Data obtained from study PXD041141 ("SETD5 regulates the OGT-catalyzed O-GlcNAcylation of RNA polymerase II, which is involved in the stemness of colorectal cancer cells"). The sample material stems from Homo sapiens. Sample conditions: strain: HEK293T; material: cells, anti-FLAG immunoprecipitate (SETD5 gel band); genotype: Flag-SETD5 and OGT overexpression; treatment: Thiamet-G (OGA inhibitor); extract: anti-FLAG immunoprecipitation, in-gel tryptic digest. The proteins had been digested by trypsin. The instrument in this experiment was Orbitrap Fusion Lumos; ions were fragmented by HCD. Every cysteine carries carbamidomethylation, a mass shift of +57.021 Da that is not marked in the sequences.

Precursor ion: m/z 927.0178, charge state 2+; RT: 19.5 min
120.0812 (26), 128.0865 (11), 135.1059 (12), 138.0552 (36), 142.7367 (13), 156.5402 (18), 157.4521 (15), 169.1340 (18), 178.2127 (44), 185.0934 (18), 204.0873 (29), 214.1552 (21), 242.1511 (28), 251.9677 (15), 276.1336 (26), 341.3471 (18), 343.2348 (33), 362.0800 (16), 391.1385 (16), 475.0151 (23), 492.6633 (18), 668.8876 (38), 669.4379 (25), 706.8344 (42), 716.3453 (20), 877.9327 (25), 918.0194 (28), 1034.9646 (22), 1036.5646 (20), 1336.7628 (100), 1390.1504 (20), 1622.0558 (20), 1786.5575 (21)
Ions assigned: y(3) +PVK 343.2348, y(6) +PTK 669.4379, y(12) 1336.7628, y(12)^2 668.8876, b(2) +QI 242.1511, a(2) 214.1552, p-H2O^2 918.0194, imm(F) 120.0812
Candidates: {"QIFQPSVQQQPTKPVK": 0.90}
Mods: none | Theoretical neutral mass: 1852.0207 Da | Share of listed intensity explained: 36% | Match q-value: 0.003 | Taxon: Homo sapiens | Observed mass: 1852.021 Da | Order not shown by the fragments: Q1-I2, F3-Q4, P5-Q10, P11-K13, P14-K16